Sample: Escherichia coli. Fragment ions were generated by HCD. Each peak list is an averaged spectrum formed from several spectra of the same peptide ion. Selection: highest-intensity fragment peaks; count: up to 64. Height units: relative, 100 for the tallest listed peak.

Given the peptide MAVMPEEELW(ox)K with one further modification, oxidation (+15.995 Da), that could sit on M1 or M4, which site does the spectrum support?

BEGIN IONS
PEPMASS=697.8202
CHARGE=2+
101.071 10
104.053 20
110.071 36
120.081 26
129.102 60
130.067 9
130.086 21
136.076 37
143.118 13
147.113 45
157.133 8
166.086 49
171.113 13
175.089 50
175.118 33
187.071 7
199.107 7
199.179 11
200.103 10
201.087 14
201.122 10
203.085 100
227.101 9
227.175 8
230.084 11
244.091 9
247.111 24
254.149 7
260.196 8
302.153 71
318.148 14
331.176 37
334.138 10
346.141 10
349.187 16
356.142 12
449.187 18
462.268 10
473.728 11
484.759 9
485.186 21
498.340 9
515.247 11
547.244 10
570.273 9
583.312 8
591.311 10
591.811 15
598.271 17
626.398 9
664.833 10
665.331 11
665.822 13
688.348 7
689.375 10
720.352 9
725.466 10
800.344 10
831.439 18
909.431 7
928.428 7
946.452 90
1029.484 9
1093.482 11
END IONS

Answer: M4 (MAVM(ox)PEEELW(ox)K). b2 at 203.085, b3 at 302.153 and y8 at 1093.482 can be matched with the modification on M4, but not with it on M1.

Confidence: high
Peaks accounted for:
| m/z | ion |
|---|---|
| 104.053 | M immonium |
| 129.102 | y1-H2O |
| 130.086 | y1-NH3 |
| 143.118 | int. AV-CO |
| 147.113 | y1 |
| 171.113 | int. AV |
| 175.089 | a2 |
| 199.107 | int. PE-CO |
| 203.085 | b2 |
| 227.101 | int. PE |
| 247.111 | int. VM(ox) |
| 302.153 | b3 |
| 318.148 | int. AVM(ox) |
| 331.176 | y2-H2O |
| 349.187 | y2 |
| 356.142 | int. PEE |
| 449.187 | b4 |
| 462.268 | y3 |
| 473.728 | y7++ |
| 485.186 | int. PEEE |
| 515.247 | y8-CH4SO++ |
| 547.244 | y8++ |
| 591.311 | y4 |
| 598.271 | int. PEEEL |
| 665.822 | parent-CH4SO++ |
| 720.352 | y5 |
| 800.344 | int. PEEELW(ox) |
| 928.428 | y7-H2O |
| 946.452 | y7 |
| 1029.484 | y8-CH4SO |
| 1093.482 | y8 |